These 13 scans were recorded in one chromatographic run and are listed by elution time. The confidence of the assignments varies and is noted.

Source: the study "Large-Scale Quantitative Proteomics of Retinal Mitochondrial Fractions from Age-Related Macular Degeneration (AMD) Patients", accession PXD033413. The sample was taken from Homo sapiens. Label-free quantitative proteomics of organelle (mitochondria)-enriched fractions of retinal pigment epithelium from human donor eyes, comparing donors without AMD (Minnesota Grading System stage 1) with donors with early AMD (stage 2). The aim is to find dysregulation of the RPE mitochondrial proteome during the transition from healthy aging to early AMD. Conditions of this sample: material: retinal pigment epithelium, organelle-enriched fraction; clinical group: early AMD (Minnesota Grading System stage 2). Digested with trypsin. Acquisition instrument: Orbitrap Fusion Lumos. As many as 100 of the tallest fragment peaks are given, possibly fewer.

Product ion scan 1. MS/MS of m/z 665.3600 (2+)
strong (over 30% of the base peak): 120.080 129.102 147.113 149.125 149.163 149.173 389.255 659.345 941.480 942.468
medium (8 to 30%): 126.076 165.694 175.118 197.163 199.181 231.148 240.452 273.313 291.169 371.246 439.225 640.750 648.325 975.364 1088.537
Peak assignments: 147.11 = y1 +K, 291.17 = y3 +SG, 659.35 = y7, 941.48 = y10 +PGQ, 1088.54 = y11 +F, 389.26 = b3 +KLF, 129.10 = y1-H2O, 371.25 = b3-H2O, 120.08 = F immonium
Peptide candidates:
#1 KLFPGQPAAESGK | 0.90
Chemical formula: C60H96N16O18; Theoretical neutral mass: 1328.7089 Da; Precursor error: -2.6 ppm; Share of listed intensity explained: 46%; Measured neutral mass: 1328.705 Da; Residues the ladder does not order: K1-L2, P4-Q6, P7-E10, S11-G12

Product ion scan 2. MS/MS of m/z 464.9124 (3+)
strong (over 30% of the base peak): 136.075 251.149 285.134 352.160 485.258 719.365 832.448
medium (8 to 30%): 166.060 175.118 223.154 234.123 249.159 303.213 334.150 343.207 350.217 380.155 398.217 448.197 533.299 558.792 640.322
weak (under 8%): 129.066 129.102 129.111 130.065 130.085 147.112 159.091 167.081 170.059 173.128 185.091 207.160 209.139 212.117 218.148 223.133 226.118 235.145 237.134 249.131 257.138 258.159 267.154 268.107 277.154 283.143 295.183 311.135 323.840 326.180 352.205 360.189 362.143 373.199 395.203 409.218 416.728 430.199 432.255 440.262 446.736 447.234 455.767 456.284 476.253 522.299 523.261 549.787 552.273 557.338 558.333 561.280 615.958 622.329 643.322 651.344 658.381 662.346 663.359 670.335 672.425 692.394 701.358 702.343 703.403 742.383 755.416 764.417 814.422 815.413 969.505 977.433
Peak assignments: 147.11 = y1 +K, 703.40 = y6, 352.21 = y6++, 832.45 = y7 +E, 416.73 = y7++, 334.15 = b2 +FW, 447.23 = b3 +I, 561.28 = b4 +N, 129.10 = y1-H2O, 130.09 = y1-NH3, 343.21 = y6-H2O++, 814.42 = y7-H2O, 815.41 = y7-NH3, 129.11 = R immonium, 159.09 = W immonium
Peptide candidates:
#1 FWINERTGEIK | 0.90
Chemical formula: C64H97N17O18; Theoretical neutral mass: 1391.7197 Da; Precursor error: -3.1 ppm; Share of listed intensity explained: 14%; Measured neutral mass: 1391.715 Da; Residues the ladder does not order: F1-W2, R6-I10

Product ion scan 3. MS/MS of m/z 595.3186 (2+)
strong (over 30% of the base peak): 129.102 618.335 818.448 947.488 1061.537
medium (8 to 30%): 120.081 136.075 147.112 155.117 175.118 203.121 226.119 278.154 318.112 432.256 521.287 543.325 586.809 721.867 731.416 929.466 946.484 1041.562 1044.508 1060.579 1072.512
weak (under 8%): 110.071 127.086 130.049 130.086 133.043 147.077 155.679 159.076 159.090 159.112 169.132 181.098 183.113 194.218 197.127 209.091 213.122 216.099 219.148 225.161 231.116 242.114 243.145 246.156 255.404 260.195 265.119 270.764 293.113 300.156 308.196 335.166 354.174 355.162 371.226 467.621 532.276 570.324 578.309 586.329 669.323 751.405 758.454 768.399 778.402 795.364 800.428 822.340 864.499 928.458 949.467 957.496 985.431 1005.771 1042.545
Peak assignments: 175.12 = y1 +R, 246.16 = y2 +A, 432.26 = y4 +SV, 618.34 = y5 +W, 731.42 = y6 +L, 818.45 = y7 +S, 947.49 = y8 +E, 1061.54 = y9 +N, 243.15 = b2 +KN, 1044.51 = y9-NH3, 226.12 = b2-NH3, 354.17 = b3-H2O, 355.16 = b3-NH3, 586.81 = precursor-NH3++, 159.09 = W immonium
Peptide candidates:
#1 KNESLWSVAR | 0.99
Chemical formula: C52H84N16O16; Theoretical neutral mass: 1188.6251 Da; Precursor error: -2.1 ppm; Share of listed intensity explained: 39%; Measured neutral mass: 1188.623 Da; Residues the ladder does not order: S7-V8

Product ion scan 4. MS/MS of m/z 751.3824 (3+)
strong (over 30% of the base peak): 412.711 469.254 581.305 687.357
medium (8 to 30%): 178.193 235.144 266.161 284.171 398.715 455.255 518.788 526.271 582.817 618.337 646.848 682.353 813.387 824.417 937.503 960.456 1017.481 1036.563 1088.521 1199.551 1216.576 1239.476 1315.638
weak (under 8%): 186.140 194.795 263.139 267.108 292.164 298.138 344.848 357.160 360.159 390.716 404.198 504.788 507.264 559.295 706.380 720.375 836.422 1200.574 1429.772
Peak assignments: 284.17 = y2 +HK, 581.31 = y5 +PAE, 682.35 = y6 +T, 813.39 = y7 +M, 960.46 = y8 +F, 1017.48 = y9 +G, 1088.52 = y10 +A, 1216.58 = y11 +Q, 1315.64 = y12 +V, 559.30 = b5, 687.36 = b6 +Q, 824.42 = b7 +H, 412.71 = b7++, 937.50 = b8 +L, 469.25 = b8++, 1036.56 = b9 +V, 518.79 = b9++, 582.82 = b10++ +Q, 618.34 = b11++ +A, 646.85 = b12++ +G, 720.38 = b13++ +F, 836.42 = b15++ +MT, 266.16 = y2-H2O, 1199.55 = y11-NH3, 404.20 = b7-NH3++, 267.11 = int(EH), 298.14 = int(PAE)
Peptide candidates:
#1 RFPSAQHLVQAGFMTPAEHK | 0.99
Chemical formula: C101H154N30O27S; Theoretical neutral mass: 2251.1320 Da; Precursor error: -3.0 ppm; Share of listed intensity explained: 80%; Measured neutral mass: 2251.125 Da; Residues the ladder does not order: R1-A5, P16-E18, H19-K20

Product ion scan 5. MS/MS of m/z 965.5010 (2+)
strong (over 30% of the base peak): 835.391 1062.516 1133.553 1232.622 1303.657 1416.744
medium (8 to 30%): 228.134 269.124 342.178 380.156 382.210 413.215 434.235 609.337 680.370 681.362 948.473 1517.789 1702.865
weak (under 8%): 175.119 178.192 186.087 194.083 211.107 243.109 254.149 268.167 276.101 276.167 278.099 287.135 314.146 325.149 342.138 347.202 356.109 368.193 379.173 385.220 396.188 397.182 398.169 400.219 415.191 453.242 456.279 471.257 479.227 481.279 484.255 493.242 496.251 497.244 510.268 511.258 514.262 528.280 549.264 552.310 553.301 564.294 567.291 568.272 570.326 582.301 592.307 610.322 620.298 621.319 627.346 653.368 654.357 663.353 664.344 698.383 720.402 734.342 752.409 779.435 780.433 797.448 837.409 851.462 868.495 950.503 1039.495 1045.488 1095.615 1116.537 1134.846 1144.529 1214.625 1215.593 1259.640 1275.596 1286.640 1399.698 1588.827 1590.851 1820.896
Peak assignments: 175.12 = y1 +R, 276.17 = y2 +T, 347.20 = y3 +A, 434.24 = y4 +S, 549.26 = y5 +D, 620.30 = y6 +A, 734.34 = y7 +N, 835.39 = y8 +T, 948.47 = y9 +I, 1062.52 = y10 +N, 1133.55 = y11 +A, 1232.62 = y12 +V, 1303.66 = y13 +A, 1416.74 = y14 +L, 1517.79 = y15 +T, 1588.83 = y16 +A, 1702.87 = y17 +N, 228.13 = b2 +VQ, 342.18 = b3 +N, 413.22 = b4 +A, 514.26 = b5 +T, 627.35 = b6 +L, 698.38 = b7 +A, 797.45 = b8 +V, 868.50 = b9 +A, 1095.62 = b11 +NI, 1045.49 = y10-NH3, 1116.54 = y11-NH3, 1215.59 = y12-NH3, 1286.64 = y13-NH3, 211.11 = b2-NH3, 325.15 = b3-NH3, 396.19 = b4-NH3, 496.25 = b5-H2O, 609.34 = b6-H2O, 610.32 = b6-NH3, 680.37 = b7-H2O, 681.36 = b7-NH3, 779.44 = b8-H2O, 851.46 = b9-NH3, 385.22 = a4, 186.09 = int(NA), 243.11 = int(QN), 269.12 = int(NAT-H2O), 287.14 = int(NAT), 314.15 = int(QNA), 400.22 = int(NATL), 415.19 = int(QNAT)
Peptide candidates:
#1 VQNATLAVANITNADSATR | 0.99
Chemical formula: C79H136N26O30; Theoretical neutral mass: 1928.9916 Da; Precursor error: -2.1 ppm; Share of listed intensity explained: 79%; Measured neutral mass: 1928.987 Da; Residues the ladder does not order: V1-Q2

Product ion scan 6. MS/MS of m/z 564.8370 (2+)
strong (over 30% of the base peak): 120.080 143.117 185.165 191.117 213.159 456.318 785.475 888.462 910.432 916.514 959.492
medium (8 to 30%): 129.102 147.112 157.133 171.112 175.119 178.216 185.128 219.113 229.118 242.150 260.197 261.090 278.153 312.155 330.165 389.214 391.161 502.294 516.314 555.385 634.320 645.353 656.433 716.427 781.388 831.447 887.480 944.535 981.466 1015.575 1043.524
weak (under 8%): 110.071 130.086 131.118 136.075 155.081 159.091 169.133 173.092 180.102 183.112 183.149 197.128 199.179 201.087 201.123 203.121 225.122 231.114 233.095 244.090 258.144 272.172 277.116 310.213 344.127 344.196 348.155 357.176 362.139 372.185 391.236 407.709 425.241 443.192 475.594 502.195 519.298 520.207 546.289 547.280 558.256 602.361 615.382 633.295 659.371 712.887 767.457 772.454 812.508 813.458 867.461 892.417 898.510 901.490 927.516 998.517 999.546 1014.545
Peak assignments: 147.11 = y1 +K, 260.20 = y2 +L, 456.32 = y4 +PV, 555.39 = y5 +V, 656.43 = y6 +T, 785.48 = y7 +E, 916.51 = y8 +M, 1015.58 = y9 +V, 213.16 = b2 +IV, 344.20 = b3 +M, 129.10 = y1-H2O, 130.09 = y1-NH3, 767.46 = y7-H2O, 898.51 = y8-H2O, 185.17 = a2, 310.21 = int(PVL), 312.16 = int(ETV-H2O), 330.17 = int(ETV), 344.13 = int(MET-H2O), 362.14 = int(MET)
Peptide candidates:
#1 IVMETVPVLK | 0.99
Chemical formula: C52H93N11O14S; Theoretical neutral mass: 1127.6624 Da; Precursor error: -2.6 ppm; Share of listed intensity explained: 36%; Measured neutral mass: 1127.659 Da; Residues the ladder does not order: P7-V8
Apparently also in the isolation window: FAEFDQIMK, charge 2, m/z 564.77; its peaks: 219.11 = b2, 278.15 = y2, 348.16 = b3, 391.24 = y3, 519.30 = y4, 634.32 = y5, 781.39 = y6, 910.43 = y7, 981.47 = y8

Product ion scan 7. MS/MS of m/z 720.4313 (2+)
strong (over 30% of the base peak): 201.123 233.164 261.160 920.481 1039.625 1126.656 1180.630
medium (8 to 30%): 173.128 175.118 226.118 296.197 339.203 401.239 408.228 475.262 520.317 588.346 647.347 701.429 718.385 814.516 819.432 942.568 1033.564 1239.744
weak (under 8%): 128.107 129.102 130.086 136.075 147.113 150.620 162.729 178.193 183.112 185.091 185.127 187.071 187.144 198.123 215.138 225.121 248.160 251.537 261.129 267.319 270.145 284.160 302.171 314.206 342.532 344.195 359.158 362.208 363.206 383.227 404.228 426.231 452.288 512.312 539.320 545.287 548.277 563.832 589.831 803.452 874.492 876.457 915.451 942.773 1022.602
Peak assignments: 175.12 = y1 +R, 404.23 = y3 +TQ, 475.26 = y4 +A, 588.35 = y5 +L, 701.43 = y6 +L, 814.52 = y7 +L, 942.57 = y8 +Q, 1039.63 = y9 +P, 520.32 = y9++, 1126.66 = y10 +S, 563.83 = y10++, 1239.74 = y11 +I, 201.12 = b2 +VT, 314.21 = b3 +I, 401.24 = b4 +S, 1022.60 = y9-NH3, 183.11 = b2-H2O, 296.20 = b3-H2O, 383.23 = b4-H2O, 173.13 = a2, 185.09 = int(SP), 185.13 = int(LA), 187.14 = int(TI-CO), 198.12 = int(PQ-CO), 215.14 = int(TI), 226.12 = int(PQ), 284.16 = int(TIS-H2O), 302.17 = int(TIS), 339.20 = int(PQL), 452.29 = int(PQLL)
Peptide candidates:
#1 VTISPQLLLATQR | 0.99
Chemical formula: C64H114N18O19; Theoretical neutral mass: 1438.8508 Da; Precursor error: -1.9 ppm; Share of listed intensity explained: 58%; Measured neutral mass: 1438.848 Da; Residues the ladder does not order: V1-T2, T11-Q12

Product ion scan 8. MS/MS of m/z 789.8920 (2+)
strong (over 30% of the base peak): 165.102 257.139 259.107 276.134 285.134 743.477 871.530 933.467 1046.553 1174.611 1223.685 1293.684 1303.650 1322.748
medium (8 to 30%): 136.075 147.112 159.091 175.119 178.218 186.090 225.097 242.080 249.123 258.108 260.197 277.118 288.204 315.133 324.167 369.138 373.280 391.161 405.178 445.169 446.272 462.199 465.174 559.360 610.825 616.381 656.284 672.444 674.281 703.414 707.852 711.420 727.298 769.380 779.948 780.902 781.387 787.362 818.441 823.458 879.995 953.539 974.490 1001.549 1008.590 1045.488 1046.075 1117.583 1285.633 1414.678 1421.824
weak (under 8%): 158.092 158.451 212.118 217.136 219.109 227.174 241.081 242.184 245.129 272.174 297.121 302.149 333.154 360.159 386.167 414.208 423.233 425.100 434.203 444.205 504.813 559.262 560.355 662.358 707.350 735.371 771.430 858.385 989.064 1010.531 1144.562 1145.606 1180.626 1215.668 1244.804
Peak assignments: 147.11 = y1 +K, 260.20 = y2 +I, 373.28 = y3 +L, 559.36 = y4 +W, 616.38 = y5 +G, 703.41 = y6 +S, 818.44 = y7 +D, 933.47 = y8 +D, 1046.55 = y9 +L, 1117.58 = y10 +A, 1174.61 = y11 +G, 1303.65 = y12 +E, 276.13 = b2 +FQ, 405.18 = b3 +E, 462.20 = b4 +G, 242.18 = y2-H2O, 1285.63 = y12-H2O, 707.35 = y13-H2O++, 707.85 = y13-NH3++, 259.11 = b2-NH3, 445.17 = b4-NH3, 434.20 = a4, 781.39 = precursor-NH3++, 227.17 = int(LI), 258.11 = int(QE), 386.17 = int(QEGA), 159.09 = W immonium
Peptide candidates:
#1 FQEGALDDSGWLIK | 0.99
Chemical formula: C72H107N17O23; Theoretical neutral mass: 1577.7726 Da; Precursor error: -2.0 ppm; Share of listed intensity explained: 43%; Measured neutral mass: 1577.769 Da; Residues the ladder does not order: F1-Q2

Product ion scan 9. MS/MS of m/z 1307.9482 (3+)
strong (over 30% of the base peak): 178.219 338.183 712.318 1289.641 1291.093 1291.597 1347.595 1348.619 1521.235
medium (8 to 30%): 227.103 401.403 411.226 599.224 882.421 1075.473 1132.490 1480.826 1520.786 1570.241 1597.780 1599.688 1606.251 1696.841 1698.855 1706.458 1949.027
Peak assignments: 338.18 = y2 +YR, 1075.47 = y9, 1132.49 = y10 +G, 1347.60 = y12 +SQ, 1599.69 = y14 +HD, 1291.09 = y23++, 1570.24 = y29++, 599.22 = b5, 712.32 = b6 +I, 882.42 = b8 +AV, 1521.24 = b29++, 227.10 = int(PE), 411.23 = int(PEIA), 1291.60 = y23++ M+1
Peptide candidates:
#1 EENPEIAVSASTIPEQIQSLSVHDSQGPPNANEDYR | 0.90
Chemical formula: C165H257N47O64; Theoretical neutral mass: 3920.8300 Da; Precursor error: -1.9 ppm; Share of listed intensity explained: 58%; Measured neutral mass: 3920.823 Da; Residues the ladder does not order: E1-E5, S9-I13, P14-V22, H23-D24, S25-Q26, N30-D34, Y35-R36

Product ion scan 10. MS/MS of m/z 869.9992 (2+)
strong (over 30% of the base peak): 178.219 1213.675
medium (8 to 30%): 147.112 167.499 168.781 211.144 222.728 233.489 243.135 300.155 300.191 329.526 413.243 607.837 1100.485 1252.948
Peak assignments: 147.11 = y1 +K, 1213.68 = y10, 243.14 = b2 +EL, 300.16 = b3 +G, 413.24 = b4 +I, 211.14 = int(IP)
Peptide candidates:
#1 ELGIIPTIIRDEELK | 0.90
Chemical formula: C78H135N19O25; Theoretical neutral mass: 1737.9877 Da; Precursor error: -2.2 ppm; Share of listed intensity explained: 52%; Measured neutral mass: 1737.984 Da; Residues the ladder does not order: E1-L2, P6-L14

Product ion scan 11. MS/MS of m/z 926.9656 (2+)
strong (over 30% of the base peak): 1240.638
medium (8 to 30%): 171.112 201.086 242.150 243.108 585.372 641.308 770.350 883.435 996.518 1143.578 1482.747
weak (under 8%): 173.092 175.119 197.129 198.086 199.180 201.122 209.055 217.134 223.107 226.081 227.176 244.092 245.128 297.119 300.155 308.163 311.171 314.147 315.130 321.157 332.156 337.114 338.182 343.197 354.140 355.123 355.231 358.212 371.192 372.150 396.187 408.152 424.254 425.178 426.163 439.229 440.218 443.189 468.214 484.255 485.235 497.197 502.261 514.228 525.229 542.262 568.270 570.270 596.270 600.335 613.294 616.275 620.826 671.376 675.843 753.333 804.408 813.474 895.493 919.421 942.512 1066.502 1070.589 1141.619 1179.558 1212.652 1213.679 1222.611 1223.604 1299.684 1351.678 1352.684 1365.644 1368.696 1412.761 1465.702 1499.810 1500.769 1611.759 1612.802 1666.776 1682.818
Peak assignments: 175.12 = y1 +R, 338.18 = y2 +Y, 439.23 = y3 +T, 570.27 = y4 +M, 641.31 = y5 +A, 770.35 = y6 +E, 883.44 = y7 +I, 996.52 = y8 +L, 1143.58 = y9 +F, 1240.64 = y10 +P, 620.83 = y10++, 1368.70 = y11 +Q, 1482.75 = y12 +N, 1682.82 = y14 +AE, 171.11 = b2 +AV, 242.15 = b3 +A, 371.19 = b4 +E, 485.24 = b5 +N, 613.29 = b6 +Q, 321.16 = y2-NH3, 1223.60 = y10-NH3, 1351.68 = y11-NH3, 675.84 = y11-H2O++, 1465.70 = y12-NH3, 596.27 = b6-NH3, 343.20 = a4, 173.09 = int(AE-CO), 201.09 = int(AE), 217.13 = int(PF-CO), 226.08 = int(EN-H2O), 243.11 = int(NQ), 244.09 = int(EN), 245.13 = int(PF), 297.12 = int(AEN-H2O), 300.16 = int(VAE), 315.13 = int(AEN), 354.14 = int(ENQ-H2O), 358.21 = int(PFL), 372.15 = int(ENQ), 443.19 = int(AENQ), 600.34 = int(PFLIE), 671.38 = int(PFLIEA), 1352.68 = y11-NH3 M+1
Peptide candidates:
#1 AVAENQPFLIEAMTYR | 0.99
Chemical formula: C83H129N21O25S; Theoretical neutral mass: 1851.9189 Da; Precursor error: -1.2 ppm; Share of listed intensity explained: 75%; Measured neutral mass: 1851.917 Da; Residues the ladder does not order: A1-V2
Apparently also in the isolation window: ILQSLSAAQELDPLTVR, charge 2, m/z 927.52; its peaks: 227.18 = b2, 355.23 = b3, 585.37 = y5, 1070.59 = y9, 1141.62 = y10, 1212.65 = y11, 1299.68 = y12, 1499.81 = y14

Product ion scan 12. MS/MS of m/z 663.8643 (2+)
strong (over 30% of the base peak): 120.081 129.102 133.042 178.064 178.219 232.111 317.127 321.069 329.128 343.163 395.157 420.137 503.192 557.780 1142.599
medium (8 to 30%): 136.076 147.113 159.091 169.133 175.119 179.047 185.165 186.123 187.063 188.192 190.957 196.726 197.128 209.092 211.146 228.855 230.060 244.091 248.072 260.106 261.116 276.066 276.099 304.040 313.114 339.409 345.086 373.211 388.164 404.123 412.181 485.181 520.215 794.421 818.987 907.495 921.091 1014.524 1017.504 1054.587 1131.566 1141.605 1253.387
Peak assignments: 175.12 = y1 +R, 794.42 = y6, 907.50 = y7 +I, 1054.59 = y8 +F, 1141.61 = y9 +S, 186.12 = b2 +GK, 120.08 = F immonium, 1142.60 = y9 M+1
Peptide candidates:
#1 GKSFILDFMLR | 0.60
#2 GKSFLLDFMLR | 0.30
I/L variants: identical fragment masses.
Measured neutral mass: 1325.714 Da

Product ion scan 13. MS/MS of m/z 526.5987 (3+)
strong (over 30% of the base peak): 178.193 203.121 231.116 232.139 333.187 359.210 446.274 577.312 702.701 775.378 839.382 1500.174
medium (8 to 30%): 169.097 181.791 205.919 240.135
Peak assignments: 232.14 = y2 +GR, 333.19 = y3 +T, 446.27 = y4 +L, 577.31 = y5 +M, 839.38 = y7 +DM[Oxidation], 231.12 = b2 +MV, 775.38 = y7-CH4SO, 203.12 = a2, 169.10 = int(PA), 240.14 = int(PAA)
Peptide candidates:
#1 MVGVPAALDM[Oxidation]MLTGR | 0.90
Chemical formula: C66H116N18O20S3; Theoretical neutral mass: 1576.7775 Da; Precursor error: -2.1 ppm; Share of listed intensity explained: 69%; Measured neutral mass: 1576.774 Da; Residues the ladder does not order: M1-V2, G3-L8, D9-M10, G14-R15